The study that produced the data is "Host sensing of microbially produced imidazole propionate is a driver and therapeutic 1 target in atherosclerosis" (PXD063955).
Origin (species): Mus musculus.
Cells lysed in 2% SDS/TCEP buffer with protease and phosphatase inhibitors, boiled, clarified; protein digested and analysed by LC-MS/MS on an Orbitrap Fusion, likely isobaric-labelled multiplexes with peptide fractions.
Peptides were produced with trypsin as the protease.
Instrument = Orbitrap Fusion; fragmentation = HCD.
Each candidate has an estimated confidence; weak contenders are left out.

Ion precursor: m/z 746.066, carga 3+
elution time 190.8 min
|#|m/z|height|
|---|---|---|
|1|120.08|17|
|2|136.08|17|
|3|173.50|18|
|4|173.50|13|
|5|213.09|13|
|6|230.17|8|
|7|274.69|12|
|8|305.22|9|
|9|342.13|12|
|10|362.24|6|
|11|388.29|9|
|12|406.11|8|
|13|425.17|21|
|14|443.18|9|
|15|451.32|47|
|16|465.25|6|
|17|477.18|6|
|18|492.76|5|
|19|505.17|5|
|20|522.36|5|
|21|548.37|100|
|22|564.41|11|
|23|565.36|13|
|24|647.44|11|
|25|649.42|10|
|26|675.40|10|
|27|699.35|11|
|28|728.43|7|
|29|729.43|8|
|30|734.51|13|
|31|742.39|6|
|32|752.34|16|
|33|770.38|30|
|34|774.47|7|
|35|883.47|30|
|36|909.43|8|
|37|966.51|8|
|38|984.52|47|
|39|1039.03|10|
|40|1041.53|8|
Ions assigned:
| m/z | ion |
|---|---|
| 548.37 | y2 |
| 451.32 | y1 |
| 984.52 | b6 |
| 770.38 | b4 |
| 883.47 | b5 |
| 136.08 | Y immonium |
| 120.08 | F immonium |
| 213.09 | int. PD |
| 342.13 | int. PDE |
| 274.69 | y2++ |
| 699.35 | b3 |
| 647.44 | y3 |
| 305.22 | tag ion |
| 443.18 | int. TPDE |
| 966.51 | b6-H2O |
| 465.25 | b1 |
| 742.39 | a4 |
Best hit: [+304.2071]-C[+57.0215]FSALTPDETYVPK[+304.2071] 0.99
Elemental formula: C89[13C]14H160N18[15N]4O30S
Explained intensity: 63%
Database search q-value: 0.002
Protein: Albumin (ALB, P02769)
Residues: 510-523
Measured neutral mass: 2235.176 Da
Specificity: one end was not made by the enzyme